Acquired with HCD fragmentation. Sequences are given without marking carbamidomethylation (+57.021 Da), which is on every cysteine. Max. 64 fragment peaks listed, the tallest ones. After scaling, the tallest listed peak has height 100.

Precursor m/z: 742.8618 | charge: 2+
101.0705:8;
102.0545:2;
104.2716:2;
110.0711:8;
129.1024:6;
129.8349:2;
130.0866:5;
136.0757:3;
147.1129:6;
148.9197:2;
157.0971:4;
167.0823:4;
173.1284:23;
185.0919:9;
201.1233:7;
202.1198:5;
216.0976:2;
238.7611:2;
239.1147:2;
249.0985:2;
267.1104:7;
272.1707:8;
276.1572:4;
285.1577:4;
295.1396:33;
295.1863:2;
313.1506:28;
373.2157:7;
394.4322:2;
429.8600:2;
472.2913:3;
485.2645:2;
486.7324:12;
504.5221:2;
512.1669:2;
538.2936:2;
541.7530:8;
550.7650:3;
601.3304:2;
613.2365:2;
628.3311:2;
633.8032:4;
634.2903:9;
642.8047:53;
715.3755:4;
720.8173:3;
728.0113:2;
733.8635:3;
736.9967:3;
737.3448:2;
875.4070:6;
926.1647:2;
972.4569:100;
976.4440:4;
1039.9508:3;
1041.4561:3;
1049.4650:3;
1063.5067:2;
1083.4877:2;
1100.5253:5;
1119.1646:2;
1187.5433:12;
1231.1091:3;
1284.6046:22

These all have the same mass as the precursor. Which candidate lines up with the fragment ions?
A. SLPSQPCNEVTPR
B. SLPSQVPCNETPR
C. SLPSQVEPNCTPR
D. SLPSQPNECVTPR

A, that is, SLPSQPCNEVTPR. How many b and y ions match? 14 for A, 10 for B, 10 for C and 12 for D.

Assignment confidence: secure, 99%
Peak labels:
101.0705 → imm(Q)
102.0545 → imm(E)
157.0971 → int. PS-CO
167.0823 → int. PS-H2O
173.1284 → a2
185.0919 → int. PS
201.1233 → b2
216.0976 → int. SQ
272.1707 → y2
295.1396 → int. PSQ-H2O
313.1506 → int. PSQ
373.2157 → y3
472.2913 → y4
486.7324 → y8++
541.7530 → y9-H2O++
550.7650 → y9++
601.3304 → y5
633.8032 → y11-H2O++
634.2903 → y11-NH3++
642.8047 → y11++
715.3755 → y6
733.8635 → prec-H2O++
875.4070 → y7
972.4569 → y8
1083.4877 → y9-NH3
1100.5253 → y9
1187.5433 → y10
1284.6046 → y11